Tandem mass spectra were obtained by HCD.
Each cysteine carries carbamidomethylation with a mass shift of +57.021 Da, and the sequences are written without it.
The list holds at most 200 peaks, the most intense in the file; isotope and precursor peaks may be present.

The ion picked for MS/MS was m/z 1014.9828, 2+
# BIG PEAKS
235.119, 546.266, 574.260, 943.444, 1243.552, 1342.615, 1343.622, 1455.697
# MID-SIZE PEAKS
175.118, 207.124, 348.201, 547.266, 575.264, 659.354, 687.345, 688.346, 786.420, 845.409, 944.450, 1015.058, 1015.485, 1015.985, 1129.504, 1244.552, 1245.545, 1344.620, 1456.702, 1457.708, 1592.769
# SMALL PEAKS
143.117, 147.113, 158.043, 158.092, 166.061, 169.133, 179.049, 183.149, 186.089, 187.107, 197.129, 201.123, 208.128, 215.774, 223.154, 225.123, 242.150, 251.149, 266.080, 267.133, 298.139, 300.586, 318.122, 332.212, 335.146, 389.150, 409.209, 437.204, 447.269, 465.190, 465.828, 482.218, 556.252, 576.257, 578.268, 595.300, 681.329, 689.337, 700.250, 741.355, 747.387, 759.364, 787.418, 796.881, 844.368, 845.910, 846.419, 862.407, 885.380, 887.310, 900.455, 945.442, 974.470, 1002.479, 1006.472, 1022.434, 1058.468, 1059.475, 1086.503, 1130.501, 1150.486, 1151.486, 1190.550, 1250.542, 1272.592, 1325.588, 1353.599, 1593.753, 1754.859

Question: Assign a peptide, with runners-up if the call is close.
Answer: [Gln->pyro-Glu]-QDLPHLVNADGQYLFCR
Conf.: firm, 98%

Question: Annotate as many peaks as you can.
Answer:
574.260 → b5
943.444 → y7
1342.615 → y11
1243.552 → y10
546.266 → a5
235.119 → internal PH
1455.697 → y12
1343.622 → y11 isotope
207.124 → internal PH-CO
687.345 → b6
1244.552 → y10 isotope
1456.702 → y12 isotope
575.264 → b5 isotope
944.450 → y7 isotope
175.118 → y1
1129.504 → y9
786.420 → b7
845.409 → y14++
348.201 → internal LPH
1592.769 → y13
1344.620 → y11 2nd isotope
1457.708 → y12 2nd isotope
1245.545 → y10 2nd isotope
547.266 → a5 isotope
688.346 → b6 isotope
1130.501 → y9 isotope
845.910 → y14++ isotope
482.218 → y3
796.881 → y13++
900.455 → b8
595.300 → y4
1059.475 → y8 isotope
1325.588 → y11-NH3
1058.468 → y8
447.269 → internal PHLV
251.149 → internal HL
787.418 → b7 isotope
465.190 → y3-NH3
223.154 → internal HL-CO
437.204 → b4
556.252 → b5-H2O
409.209 → a4
335.146 → y2
1006.472 → parent-NH3++
846.419 → y14++ 2nd isotope
158.092 → y1-NH3
318.122 → y2-NH3
578.268 → y4-NH3
208.128 → internal PH-CO isotope

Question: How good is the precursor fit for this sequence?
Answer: The error is -0.6 ppm, given a calculated m/z of 1014.9834.

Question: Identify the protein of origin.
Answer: Monoglyceride lipase (MGLL, Q99685), residues 17 to 33.